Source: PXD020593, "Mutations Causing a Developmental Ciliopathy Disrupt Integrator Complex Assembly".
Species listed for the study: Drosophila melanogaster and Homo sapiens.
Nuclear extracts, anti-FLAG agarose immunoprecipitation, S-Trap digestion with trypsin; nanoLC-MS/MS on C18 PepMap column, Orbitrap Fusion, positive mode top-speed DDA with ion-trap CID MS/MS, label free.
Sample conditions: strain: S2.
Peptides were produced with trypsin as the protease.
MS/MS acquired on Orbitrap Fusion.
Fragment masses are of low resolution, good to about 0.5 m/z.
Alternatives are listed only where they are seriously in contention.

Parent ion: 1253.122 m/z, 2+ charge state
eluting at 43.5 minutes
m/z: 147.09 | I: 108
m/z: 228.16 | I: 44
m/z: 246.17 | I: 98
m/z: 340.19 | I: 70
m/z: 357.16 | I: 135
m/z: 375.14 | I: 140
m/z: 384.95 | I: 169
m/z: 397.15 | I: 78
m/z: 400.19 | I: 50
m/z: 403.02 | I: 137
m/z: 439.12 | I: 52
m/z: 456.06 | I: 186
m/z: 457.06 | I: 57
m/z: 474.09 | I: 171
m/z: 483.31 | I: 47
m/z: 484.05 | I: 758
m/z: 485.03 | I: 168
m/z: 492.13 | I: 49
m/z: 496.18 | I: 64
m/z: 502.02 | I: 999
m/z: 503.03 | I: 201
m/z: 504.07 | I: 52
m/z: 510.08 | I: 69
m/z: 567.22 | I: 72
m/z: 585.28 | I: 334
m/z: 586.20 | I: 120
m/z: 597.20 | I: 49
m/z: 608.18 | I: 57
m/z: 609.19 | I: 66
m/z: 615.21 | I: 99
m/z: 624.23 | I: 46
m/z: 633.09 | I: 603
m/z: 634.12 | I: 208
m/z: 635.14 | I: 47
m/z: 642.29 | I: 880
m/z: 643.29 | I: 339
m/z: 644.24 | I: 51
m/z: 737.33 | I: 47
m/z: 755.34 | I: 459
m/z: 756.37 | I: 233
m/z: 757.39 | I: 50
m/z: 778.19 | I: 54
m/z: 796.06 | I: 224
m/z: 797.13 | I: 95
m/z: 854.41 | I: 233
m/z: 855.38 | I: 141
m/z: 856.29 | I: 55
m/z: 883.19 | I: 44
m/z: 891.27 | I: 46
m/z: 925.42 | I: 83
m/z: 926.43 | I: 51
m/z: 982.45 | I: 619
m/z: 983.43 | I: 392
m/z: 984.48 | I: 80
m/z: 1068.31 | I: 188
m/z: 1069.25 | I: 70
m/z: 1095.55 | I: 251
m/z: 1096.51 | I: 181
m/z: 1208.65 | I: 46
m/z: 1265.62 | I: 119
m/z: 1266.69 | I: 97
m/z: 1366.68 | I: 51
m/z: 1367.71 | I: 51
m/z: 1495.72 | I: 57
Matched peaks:
y1: 147.09
y2-H2O: 228.16
y2: 246.17
y3-H2O: 357.16
y3: 375.14
b4-H2O: 384.95
b4: 403.02
a5: 474.09
b5-H2O: 484.05
b5-H2O iso1: 485.03
b5: 502.02
b5 iso1: 503.03
y5-H2O: 567.22
y5: 585.28
y5 iso1: 586.20
b6-H2O: 615.21
b6: 633.09
b6 iso1: 634.12
y6: 642.29
y6 iso1: 643.29
y7-H2O: 737.33
y7: 755.34
y7 iso1: 756.37
b7-H2O: 778.19
b7: 796.06
b7 iso1: 797.13
y8: 854.41
y8 iso1: 855.38
b8: 883.19
y9: 925.42
y9 iso1: 926.43
y10: 982.45
y10 iso1: 983.43
b10: 1068.31
b10 iso1: 1069.25
y11: 1095.55
y11 iso1: 1096.51
y12: 1208.65
y13: 1265.62
y13 iso1: 1266.69
y14: 1366.68
y14 iso1: 1367.71
Top candidate: C[+39.9949]DGSVMYSQGATGLIGAVLGPIEVK (70%); alternatively other (30%)